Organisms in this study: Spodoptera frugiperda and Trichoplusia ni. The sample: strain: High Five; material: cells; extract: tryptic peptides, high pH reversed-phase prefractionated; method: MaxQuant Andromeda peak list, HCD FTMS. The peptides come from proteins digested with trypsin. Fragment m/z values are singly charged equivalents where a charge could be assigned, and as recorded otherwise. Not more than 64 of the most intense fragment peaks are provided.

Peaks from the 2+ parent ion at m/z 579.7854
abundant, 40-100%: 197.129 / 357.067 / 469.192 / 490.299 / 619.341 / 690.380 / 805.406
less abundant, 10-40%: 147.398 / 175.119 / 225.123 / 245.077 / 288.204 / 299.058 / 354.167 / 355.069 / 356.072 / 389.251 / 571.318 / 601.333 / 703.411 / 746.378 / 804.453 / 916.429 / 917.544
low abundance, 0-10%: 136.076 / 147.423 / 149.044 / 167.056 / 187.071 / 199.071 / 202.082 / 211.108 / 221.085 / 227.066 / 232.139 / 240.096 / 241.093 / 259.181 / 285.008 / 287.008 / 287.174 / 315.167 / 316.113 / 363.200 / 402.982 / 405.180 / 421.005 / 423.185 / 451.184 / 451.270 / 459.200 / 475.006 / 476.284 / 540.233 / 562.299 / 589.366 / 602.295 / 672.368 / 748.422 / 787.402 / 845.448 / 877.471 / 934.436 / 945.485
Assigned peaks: 175.119 is y1 +R, 288.204 is y2 +L, 389.251 is y3 +T, 490.299 is y4 +T, 619.341 is y5 +E, 690.380 is y6 +A, 805.406 is y7 +D, 225.123 is b2 +(-17.03)-QL, 354.167 is b3 +E, 469.192 is b4 +D, 540.233 is b5 +A, 601.333 is y5-H2O, 672.368 is y6-H2O, 787.402 is y7-H2O, 451.184 is b4-H2O, 197.129 is a2, 187.071 is internal-DA, 227.066 is internal-ED-H2O, 245.077 is internal-ED, 316.113 is internal-EDA
Ranking:
* (-17.03)-QLEDAETTLR [0.99]
Modifications: cyclisation to pyroglutamate on the N-terminus
Calculated monoisotopic mass: 1157.5564 Da
Mass error: -0.2 ppm
Explained intensity: 62%
Bond coverage: 8 of 9